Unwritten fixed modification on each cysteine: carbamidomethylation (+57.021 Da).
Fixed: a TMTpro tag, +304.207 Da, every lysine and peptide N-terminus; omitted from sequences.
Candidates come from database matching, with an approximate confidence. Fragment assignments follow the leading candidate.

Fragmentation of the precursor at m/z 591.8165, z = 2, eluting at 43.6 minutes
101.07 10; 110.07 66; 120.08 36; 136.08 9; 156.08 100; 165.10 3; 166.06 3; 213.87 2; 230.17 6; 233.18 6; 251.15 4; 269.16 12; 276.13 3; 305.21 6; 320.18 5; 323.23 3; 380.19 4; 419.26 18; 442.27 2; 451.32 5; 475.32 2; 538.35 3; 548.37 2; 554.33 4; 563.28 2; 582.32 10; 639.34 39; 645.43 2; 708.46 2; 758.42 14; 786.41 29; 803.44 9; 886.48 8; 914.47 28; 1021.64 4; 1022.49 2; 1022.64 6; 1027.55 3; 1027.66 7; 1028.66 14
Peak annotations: 101.07: imm Q, 110.07: imm H, 120.08: imm F, 136.08: imm Y, 156.08: y(1), 251.15: y(2)-H2O, 269.16: y(2), 276.13: internal FQ, 305.21: tag ion, 380.19: y(3)-NH3, 419.26: b(1), 554.33: a(2), 582.32: b(2), 639.34: b(3), 758.42: a(4), 786.41: b(4), 886.48: a(5), 914.47: b(5), 1027.55: b(6)
Likeliest peptide: NYGFQIH
Match confidence: firm, 99%
Mass error: +2.6 ppm; Cleavages seen: 6 of 6; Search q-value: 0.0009; Termini: one end was not made by the enzyme; Order taken from the database: none

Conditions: Material from Homo sapiens was analysed. Sample details: material: cells; health: childhood B cell precursor acute lymphoblastic leukemia; extract: soluble protein after heat treatment; fraction: 55. Cleavage enzyme: trypsin. Acquired on Q Exactive HF with HCD.